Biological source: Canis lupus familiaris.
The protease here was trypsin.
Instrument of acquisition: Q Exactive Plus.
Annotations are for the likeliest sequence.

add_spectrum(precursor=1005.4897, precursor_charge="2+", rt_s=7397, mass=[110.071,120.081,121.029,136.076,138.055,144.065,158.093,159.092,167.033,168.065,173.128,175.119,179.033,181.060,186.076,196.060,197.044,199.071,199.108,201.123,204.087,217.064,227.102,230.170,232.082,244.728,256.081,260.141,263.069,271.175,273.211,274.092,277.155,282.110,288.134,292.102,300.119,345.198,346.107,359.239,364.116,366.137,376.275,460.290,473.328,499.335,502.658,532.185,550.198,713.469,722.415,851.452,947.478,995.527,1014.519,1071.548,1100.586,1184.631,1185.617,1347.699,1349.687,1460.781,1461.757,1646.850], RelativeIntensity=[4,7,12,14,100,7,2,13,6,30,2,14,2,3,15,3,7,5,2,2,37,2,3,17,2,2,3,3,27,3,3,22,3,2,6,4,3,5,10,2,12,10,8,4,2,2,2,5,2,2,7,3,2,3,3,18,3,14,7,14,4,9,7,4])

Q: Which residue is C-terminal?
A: Arginine (R).

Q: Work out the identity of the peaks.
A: [(136.076, "imm. Y"), (158.093, "y1-NH3"), (159.092, "imm. W"), (175.119, "y1"), (199.071, "b2-CH4SO"), (263.069, "b2"), (271.175, "y2-NH3"), (300.119, "b3-CH4SO"), (346.107, "b3-H2O"), (359.239, "y3"), (364.116, "b3"), (460.290, "y4"), (532.185, "b4-H2O"), (550.198, "b4"), (722.415, "y6"), (851.452, "y7"), (1014.519, "y8"), (1071.548, "y9"), (1184.631, "y10"), (1347.699, "y11"), (1460.781, "y12"), (1646.850, "y13")]

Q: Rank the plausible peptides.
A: M[Oxidation]DTWLYLGYEYVTALR
Estimated probability: 99%